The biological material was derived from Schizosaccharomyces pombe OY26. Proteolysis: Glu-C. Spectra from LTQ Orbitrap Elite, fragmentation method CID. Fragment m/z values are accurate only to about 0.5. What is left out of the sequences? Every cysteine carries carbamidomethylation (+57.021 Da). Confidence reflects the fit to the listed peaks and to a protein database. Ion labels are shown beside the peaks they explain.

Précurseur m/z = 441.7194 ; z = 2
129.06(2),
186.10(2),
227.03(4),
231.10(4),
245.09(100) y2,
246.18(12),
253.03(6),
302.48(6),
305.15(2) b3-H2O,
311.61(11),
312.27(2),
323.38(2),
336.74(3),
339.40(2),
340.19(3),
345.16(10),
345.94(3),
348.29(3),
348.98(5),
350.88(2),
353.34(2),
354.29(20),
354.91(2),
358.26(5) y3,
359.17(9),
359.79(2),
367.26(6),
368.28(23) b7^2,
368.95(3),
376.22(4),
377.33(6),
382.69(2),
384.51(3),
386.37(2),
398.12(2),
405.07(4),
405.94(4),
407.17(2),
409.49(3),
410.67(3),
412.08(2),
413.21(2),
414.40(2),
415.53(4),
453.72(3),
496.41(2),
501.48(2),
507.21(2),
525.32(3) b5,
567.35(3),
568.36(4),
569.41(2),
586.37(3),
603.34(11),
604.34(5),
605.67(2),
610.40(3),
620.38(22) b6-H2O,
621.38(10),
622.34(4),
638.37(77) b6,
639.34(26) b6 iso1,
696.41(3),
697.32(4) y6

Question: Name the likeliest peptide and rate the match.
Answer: GKHDSLPE
Confidence in the match: very high

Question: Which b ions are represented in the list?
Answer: b5, b6 and b7.

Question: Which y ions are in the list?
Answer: y2, y3 and y6.

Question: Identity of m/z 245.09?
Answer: You are looking at y2 at m/z 245.09, which corresponds to the last 2 residues (PE), charge 1+.